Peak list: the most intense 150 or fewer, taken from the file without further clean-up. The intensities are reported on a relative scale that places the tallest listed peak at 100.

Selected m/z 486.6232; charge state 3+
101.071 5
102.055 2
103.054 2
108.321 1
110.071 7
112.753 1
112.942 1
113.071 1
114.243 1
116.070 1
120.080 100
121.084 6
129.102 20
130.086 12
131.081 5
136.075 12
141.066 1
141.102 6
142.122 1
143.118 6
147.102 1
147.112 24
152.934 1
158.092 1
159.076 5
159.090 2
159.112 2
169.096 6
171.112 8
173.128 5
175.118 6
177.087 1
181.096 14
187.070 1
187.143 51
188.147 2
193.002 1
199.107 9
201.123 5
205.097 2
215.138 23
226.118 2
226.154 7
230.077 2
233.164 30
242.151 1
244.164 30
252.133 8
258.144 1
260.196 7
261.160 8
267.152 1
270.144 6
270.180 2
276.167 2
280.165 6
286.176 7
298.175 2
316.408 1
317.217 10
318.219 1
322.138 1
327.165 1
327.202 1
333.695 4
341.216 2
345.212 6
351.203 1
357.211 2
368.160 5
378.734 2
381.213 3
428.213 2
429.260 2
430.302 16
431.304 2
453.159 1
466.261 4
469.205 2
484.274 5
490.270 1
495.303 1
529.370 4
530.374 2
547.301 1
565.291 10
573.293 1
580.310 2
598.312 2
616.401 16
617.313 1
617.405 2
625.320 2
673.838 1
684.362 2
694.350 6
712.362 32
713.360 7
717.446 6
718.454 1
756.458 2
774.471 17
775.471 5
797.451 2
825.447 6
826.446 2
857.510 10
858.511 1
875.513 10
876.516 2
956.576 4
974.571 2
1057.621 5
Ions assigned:
y1 +K 147.112
y2 +I 260.196
y3 +G 317.217
y3²⁺ 159.112
y4 +L 430.302
y5 +V 529.370
y6 +S 616.401
y7 +T 717.446
y8 +G 774.471
y9 +T 875.513
b2 +TL 215.138
b3 +A 286.176
b5 +PT 484.274
y1-H2O 129.102
y1-NH3 130.086
y8-H2O 756.458
y8-H2O²⁺ 378.734
y9-H2O 857.510
y9-H2O²⁺ 429.260
y10-H2O 956.576
y11-H2O 1057.621
b5-H2O 466.261
a2 187.143
APT-H2O internal 252.133
VTG internal 258.144
APT internal 270.144
VLG internal 270.180
PTV-H2O internal 280.165
PTV internal 298.175
SVLG internal 357.211
a2 iso1 188.147
y3 iso1 318.219
y4 iso1 431.304
y5 iso1 530.374
y6 iso1 617.405
y7 iso1 718.454
y8 iso1 775.471
y9-H2O iso1 858.511
y9 iso1 876.516
Candidate sequences:
1. TLAPTVTGTSVLGIK: 99%
Modified residues: none; Elemental formula: C65H116N16O21; Matched intensity: 42%; Bonds covered: 12 of 14; Species: Mytilus edulis

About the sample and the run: Sample from Mytilus edulis. Recorded for this sample: material: digestive gland mitochondria; extract: phosphoprotein enrichment; treatment: normoxic control. enzyme=trypsin. The mass spectrometer was Q Exactive.